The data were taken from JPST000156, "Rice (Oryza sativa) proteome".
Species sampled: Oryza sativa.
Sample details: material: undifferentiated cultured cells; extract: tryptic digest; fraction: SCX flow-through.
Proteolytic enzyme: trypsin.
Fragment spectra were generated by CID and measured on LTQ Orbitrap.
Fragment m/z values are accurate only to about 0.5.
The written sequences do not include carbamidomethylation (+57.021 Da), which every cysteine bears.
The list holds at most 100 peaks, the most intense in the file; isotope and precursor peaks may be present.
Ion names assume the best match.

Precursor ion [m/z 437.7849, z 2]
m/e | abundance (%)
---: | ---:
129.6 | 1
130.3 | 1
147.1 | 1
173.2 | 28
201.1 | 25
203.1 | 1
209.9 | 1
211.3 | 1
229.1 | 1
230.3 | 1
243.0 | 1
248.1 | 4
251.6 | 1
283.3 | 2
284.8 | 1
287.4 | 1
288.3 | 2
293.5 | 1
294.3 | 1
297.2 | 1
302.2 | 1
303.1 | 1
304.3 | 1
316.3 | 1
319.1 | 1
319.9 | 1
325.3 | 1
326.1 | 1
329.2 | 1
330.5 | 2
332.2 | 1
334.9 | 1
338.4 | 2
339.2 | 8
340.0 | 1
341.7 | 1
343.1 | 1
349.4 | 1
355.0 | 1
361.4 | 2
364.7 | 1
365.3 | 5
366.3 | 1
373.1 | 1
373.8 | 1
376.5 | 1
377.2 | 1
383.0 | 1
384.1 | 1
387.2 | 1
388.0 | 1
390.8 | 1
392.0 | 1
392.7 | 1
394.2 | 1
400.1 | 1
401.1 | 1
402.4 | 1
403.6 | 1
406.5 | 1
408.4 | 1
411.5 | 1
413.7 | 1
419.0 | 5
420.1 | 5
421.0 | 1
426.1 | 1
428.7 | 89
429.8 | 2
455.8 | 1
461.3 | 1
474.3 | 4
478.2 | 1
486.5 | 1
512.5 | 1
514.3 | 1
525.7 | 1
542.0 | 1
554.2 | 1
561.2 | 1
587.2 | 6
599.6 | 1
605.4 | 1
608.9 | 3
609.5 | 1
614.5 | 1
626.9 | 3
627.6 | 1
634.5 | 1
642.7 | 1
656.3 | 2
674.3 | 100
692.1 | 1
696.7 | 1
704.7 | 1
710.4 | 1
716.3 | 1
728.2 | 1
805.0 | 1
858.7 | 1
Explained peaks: y2 at 248.1, y3 at 361.4, y4 at 474.3, y5 at 587.2, y6 at 674.3, b2 at 201.1, y6-H2O at 656.3, a2 at 173.2, prec-H2O++ at 428.7
Interpretation: SLSILLTK - confident, 99%
Calculated mass: 873.5535 Da
Precursor mass error: +2.0 ppm
Backbone bonds with an ion: 5 of 7
Protein: Os06g0231300 protein (Os06g0231300, A3B9X9)
Location: 217-224
Species: Oryza sativa
Observed mass: 873.555 Da
Order not fixed by the main ion series: S1-L2, T7-K8